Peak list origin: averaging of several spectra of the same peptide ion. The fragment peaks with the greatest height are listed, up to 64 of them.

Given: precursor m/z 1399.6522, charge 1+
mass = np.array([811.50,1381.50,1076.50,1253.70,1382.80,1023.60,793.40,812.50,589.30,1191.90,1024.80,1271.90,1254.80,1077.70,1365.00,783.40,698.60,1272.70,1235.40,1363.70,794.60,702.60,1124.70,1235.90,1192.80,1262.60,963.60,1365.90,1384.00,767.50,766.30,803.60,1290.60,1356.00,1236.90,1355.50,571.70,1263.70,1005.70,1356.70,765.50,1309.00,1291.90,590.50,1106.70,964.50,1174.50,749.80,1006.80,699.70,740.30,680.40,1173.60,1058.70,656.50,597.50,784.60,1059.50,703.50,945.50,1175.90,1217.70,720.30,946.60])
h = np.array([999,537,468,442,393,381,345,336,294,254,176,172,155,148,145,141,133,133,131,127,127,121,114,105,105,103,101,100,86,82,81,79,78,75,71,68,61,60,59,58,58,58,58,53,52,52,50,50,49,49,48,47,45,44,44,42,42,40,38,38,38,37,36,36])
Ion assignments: y5 589.30, y6 +L 702.60, y8 +C[+57.0215]T 963.60, y9 +I 1076.50, y11 +AD 1262.60, b6 698.60, b7 +L 811.50, b9 +PD 1023.60, b10 +T 1124.70, b11 +E 1253.70, b7-H2O 793.40, a7 783.40, precursor-NH3 1382.80, b6 isotope 699.70, y6 isotope 703.50, b7-H2O isotope 794.60, b7 isotope 812.50, y8 isotope 964.50, y9 isotope 1077.70, b11 isotope 1254.80, y11 isotope 1263.70
Assignment: HADIC[+57.0215]TLPDTEK
P(correct): 99%
Alternatives: none close
Modified residues: carbamidomethylation on C5
Formula: C58H94N16O22S
Bonds covered: 8 of 11
Source protein: Albumin (ALB, P02769)
Residues: 533-544
Organism: Bos taurus
Order not shown by the fragments: A2-D3, C5-T6, P8-D9

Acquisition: The sample is from Bos taurus. The method of fragmentation was CID. Expect fragment mass errors of up to 0.5 m/z.